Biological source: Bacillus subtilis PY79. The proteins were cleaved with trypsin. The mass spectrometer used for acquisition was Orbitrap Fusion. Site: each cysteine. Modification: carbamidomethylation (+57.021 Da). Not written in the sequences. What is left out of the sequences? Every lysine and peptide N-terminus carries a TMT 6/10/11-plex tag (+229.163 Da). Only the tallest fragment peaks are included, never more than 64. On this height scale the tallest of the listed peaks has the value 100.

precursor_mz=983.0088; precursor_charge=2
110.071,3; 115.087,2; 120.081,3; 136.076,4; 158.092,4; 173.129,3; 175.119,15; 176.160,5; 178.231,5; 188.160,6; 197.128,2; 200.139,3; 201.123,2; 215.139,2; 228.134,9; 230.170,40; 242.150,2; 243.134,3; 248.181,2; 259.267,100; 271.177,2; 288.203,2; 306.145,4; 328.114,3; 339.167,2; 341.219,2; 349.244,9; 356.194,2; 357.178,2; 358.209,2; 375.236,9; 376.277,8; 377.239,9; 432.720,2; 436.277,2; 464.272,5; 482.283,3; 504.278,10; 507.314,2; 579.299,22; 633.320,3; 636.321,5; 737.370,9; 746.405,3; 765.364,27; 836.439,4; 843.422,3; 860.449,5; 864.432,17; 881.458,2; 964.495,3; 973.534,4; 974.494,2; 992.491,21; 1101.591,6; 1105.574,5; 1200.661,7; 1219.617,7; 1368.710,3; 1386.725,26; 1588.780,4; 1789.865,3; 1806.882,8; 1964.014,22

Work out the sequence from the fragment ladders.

Precursor m/z = 983.0088, charge = 2+, neutral mass = 1964.003 Da.

With water plus a proton (19.018) as the starting point, the y ladder from the C-terminus reads:
y1 175.119: +156.101 = R
y2 288.203: +113.084 = L/I
y3 375.236: +87.033 = S
y4 504.278: +129.042 = E
y5 633.320: +129.042 = E
y6 746.405: +113.085 = L/I
y7 860.449: +114.044 = N
y8 973.534: +113.085 = L/I
y9 1101.591: +128.057 = Q
y10 1200.661: +99.070 = V
y? 1386.725: +186.064 = maybe W, or A + D, or E + G; order not shown
y? 1588.780: +202.055 = maybe D + S; order not shown
The gap from the last y ion to the whole peptide (MH+) is 376.23, which corresponds to F with the terminal +229.16

b series (read from the N-terminus; start 1.007, a proton):
b1 377.239: +376.232 = F with the terminal +229.16
b2 464.272: +87.033 = S
b3 579.299: +115.027 = D
b4 636.321: +57.022 = G
b5 765.364: +129.043 = E
b6 864.432: +99.068 = V
b7 992.491: +128.059 = Q
b8 1105.574: +113.083 = L/I
b9 1219.617: +114.043 = N

The peptide that matches is FSDGEVQINIEESIR, with a calculated mass of 1964.005 Da. Caveat: nothing in these steps tells L from I.

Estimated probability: 99%
Assigned peaks: tag ion = 230.170 | b5 = 765.364 | y12 = 1386.725 | b3 = 579.299 | b7 = 992.491 | b6 = 864.432 | y1 = 175.119 | y4 = 504.278 | b1 = 377.239 | y3 = 375.236 | a1 = 349.244 | a5 = 737.370 | internal VQ = 228.134 | b9 = 1219.617 | y10 = 1200.661 | y9 = 1101.591 | y7 = 860.449 | b8 = 1105.574 | b4 = 636.321 | b2 = 464.272 | y8 = 973.534 | y14 = 1588.780 | a6 = 836.439 | y1-NH3 = 158.092 | internal SI-CO = 173.129 | y7-NH3 = 843.422 | a7 = 964.495 | y5 = 633.320 | y12-H2O = 1368.710 | internal IE = 243.134 | imm(F) = 120.081 | y6 = 746.405 | internal VQ-CO = 200.139 | internal SI = 201.123 | y2-NH3 = 271.177 | internal QIN = 356.194 | y2 = 288.203 | a2 = 436.277 | internal IE-CO = 215.139 | p-NH3++ = 974.494 | internal EVQ-H2O = 339.167 | internal EVQ = 357.178 | internal QI = 242.150 | internal VQI = 341.219 | y3-NH3 = 358.209